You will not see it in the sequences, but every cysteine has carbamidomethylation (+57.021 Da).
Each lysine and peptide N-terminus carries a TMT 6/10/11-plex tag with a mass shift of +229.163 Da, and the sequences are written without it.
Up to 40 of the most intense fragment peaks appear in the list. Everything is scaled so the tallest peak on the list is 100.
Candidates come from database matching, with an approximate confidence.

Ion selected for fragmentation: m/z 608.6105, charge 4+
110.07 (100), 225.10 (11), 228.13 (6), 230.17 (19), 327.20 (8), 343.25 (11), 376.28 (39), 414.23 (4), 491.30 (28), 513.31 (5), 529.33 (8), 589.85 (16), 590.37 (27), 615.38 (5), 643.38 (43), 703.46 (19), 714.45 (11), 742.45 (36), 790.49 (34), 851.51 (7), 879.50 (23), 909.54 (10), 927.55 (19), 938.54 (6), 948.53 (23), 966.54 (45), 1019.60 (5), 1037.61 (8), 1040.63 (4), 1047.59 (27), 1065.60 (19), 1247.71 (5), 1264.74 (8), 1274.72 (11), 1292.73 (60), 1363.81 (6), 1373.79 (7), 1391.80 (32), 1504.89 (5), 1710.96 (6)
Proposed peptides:
  IWNVHSVLNVLHSLVDK 99%
Modifications: only the fixed ones
Elemental formula: C107[13C]8H185N27[15N]2O28
Bond coverage: 16 of 16
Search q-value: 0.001
Organism: Homo sapiens
Residues whose order the peaks leave open: none
Interpreted peaks:
ion	m/z
y1	376.28
y2	491.30
y3	590.37
y4	703.46
y5	790.49
y6	927.55
y7	1040.63
b1	343.25
b2	529.33
b3	643.38
b4	742.45
b5	879.50
b6	966.54
b7	1065.60
b8^2	589.85
b9	1292.73
b10	1391.80
b11	1504.89
y6-18	909.54
b6-18	948.53
b7-18	1047.59
b9-18	1274.72
b10-18	1373.79
b13-18	1710.96
a3	615.38
a4	714.45
a5	851.51
a6	938.54
a7	1037.61
a9	1264.74
a10	1363.81
internal-HS	225.10
internal-LN	228.13
internal-VLN	327.20
internal-SVLN	414.23
imm. H	110.07
tag ion	230.17

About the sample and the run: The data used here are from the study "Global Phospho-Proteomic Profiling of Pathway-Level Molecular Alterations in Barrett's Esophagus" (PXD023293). The sample was taken from Homo sapiens. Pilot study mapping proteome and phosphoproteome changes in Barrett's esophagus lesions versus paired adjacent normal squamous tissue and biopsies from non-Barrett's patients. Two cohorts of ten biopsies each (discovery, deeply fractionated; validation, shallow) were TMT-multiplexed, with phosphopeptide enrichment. Sample details: material: esophageal biopsy; multiplexed: Barrett's esophagus, paired adjacent normal and non-Barrett's control biopsies. The digestion used trypsin. Spectra were acquired on Q Exactive HF-X. The software merged each recognised isotope cluster into one peak at charge 1.